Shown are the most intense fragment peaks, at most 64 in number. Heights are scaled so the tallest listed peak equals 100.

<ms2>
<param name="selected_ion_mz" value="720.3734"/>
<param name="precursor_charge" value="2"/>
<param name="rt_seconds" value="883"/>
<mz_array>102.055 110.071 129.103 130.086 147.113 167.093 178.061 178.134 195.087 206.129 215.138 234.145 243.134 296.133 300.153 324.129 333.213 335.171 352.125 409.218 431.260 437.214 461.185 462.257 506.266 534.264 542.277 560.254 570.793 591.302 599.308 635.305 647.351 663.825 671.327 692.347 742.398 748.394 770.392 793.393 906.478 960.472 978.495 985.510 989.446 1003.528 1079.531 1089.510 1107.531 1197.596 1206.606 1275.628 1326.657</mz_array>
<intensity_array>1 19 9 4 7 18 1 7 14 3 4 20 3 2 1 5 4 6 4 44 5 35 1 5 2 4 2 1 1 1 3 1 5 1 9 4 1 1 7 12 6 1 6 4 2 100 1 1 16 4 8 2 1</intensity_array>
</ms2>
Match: IEGHPITTEEVSK
Est. probability: 0.99
Monoisotopic mass: 1438.7304 Da | Mass error: +1.3 ppm | Explained intensity: 89% | Backbone bonds with an ion: 12 of 12 | Protein match: SMP domain-containing protein (SMACR_03184, A0A8S9A5M4) | Residues: 20-32 | Cleavage: one end was not made by the enzyme
Fragment annotation: y9 1003.528; a4 409.218; b4 437.214; y2 234.145; imm(H) 110.071; internal GH-CO 167.093; b10 1107.531; internal GH 195.087; y7 793.393; internal PITTEE 671.327; y1-H2O 129.103; b11 1206.606; y1 147.113; b9 978.495; y8 906.478; b6 647.351; internal EGH 324.129; y4 462.257; y3 333.213; y9-H2O 985.510; a2 215.138; y1-NH3 130.086; b5 534.264; y6 692.347; y11^2 599.308; b2 243.134; b12-H2O 1275.628; b7 748.394; y5 591.302; y12^2 663.825; y10^2 570.793; a10 1079.531; b9-H2O 960.472; imm(E) 102.055; y12 1326.657; b10-H2O 1089.510; b3 300.153; internal TTEE 461.185

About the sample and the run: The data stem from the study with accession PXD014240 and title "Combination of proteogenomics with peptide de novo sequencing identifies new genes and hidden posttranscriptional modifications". Sample: Sordaria macrospora. The sample: strain: R19027 (wild type); genotype: wild type; genome: PRJNA391581; material: mycelium; time: 7 days; medium: BMM liquid medium; method: trypsin digestion, pH 8. The digest was prepared with trypsin.